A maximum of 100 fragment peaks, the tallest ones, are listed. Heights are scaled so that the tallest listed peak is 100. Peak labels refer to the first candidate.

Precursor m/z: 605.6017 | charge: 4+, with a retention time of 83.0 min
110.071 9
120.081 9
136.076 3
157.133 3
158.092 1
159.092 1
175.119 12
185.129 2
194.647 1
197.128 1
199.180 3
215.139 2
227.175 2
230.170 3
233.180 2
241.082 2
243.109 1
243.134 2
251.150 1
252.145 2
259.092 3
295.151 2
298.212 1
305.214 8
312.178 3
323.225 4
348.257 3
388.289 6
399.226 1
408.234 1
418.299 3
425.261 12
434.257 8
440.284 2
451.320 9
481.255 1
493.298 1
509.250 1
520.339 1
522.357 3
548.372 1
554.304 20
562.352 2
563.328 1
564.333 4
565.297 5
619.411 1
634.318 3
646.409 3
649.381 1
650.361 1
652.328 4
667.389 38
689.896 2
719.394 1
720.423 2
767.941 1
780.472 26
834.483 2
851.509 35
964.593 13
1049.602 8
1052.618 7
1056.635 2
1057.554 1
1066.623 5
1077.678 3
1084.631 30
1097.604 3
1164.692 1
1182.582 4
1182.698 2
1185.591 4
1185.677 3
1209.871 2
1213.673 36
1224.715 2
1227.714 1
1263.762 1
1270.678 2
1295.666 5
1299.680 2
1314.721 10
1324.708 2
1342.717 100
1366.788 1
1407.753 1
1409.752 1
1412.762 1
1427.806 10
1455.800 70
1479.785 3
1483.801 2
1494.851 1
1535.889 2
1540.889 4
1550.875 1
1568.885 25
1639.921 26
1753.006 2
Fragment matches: {"y1 +R": 175.119, "y2 +H": 312.178, "y3 +L": 425.261, "y4 +E": 554.304, "y5 +L": 667.389, "y6 +I": 780.472, "y7 +A": 851.509, "y8 +L": 964.593, "y9 +L": 1077.678, "b1 +[TMTpro]-E": 434.257, "b2 +M": 565.297, "b3 +S": 652.328, "b4 +K[TMTpro]": 1084.631, "b5 +E": 1213.673, "b6 +E": 1342.717, "b7 +L": 1455.800, "b8 +L": 1568.885, "b9 +A": 1639.921, "b10 +I": 1753.006, "y1-NH3": 158.092, "y2-NH3": 295.151, "y3-NH3": 408.234, "y5-H2O": 649.381, "y5-NH3": 650.361, "y7-NH3": 834.483, "b3-H2O": 634.318, "b4-H2O": 1066.623, "b6-H2O": 1324.708, "b7-H2O++": 719.394, "b8-H2O": 1550.875, "a4": 1056.635, "a5": 1185.677, "a6": 1314.721, "a7": 1427.806, "a8": 1540.889, "int(LA-CO)": 157.133, "int(LA)": 185.129, "int(LL-CO)": 199.180, "int(EL-CO)": 215.139, "int(LL)": 227.175, "int(EE-H2O)": 241.082, "int(EL)": 243.134, "int(LH)": 251.150, "int(EE)": 259.092, "int(LLA)": 298.212, "int(SK[TMTpro])": 520.339, "int(K[TMTpro]E)": 562.352, "H immonium": 110.071, "cleaved tag": 305.214}
Peptide candidates:
1) [TMTpro]-EMSK[TMTpro]EELLAILELHR (prob. 99%)
Precursor mass error: -1.0 ppm
Share of listed intensity explained: 81%
Backbone bonds with an ion: 14 of 14
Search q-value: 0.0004
Source protein: Two pore calcium channel protein 1 (Tpcn1, Q9WTN5)
Location: 715-729
Species: Rattus norvegicus
Measured neutral mass: 2418.378 Da
Stretches of unproven order: none

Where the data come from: The biological source of the sample is Rattus norvegicus. Recorded for this sample: material: hippocampus; time: aged (70 weeks old at start); tmt mix: ethanol gavage and water gavage rats; fraction: 6. The protease used was trypsin. Which instrument? Q Exactive HF.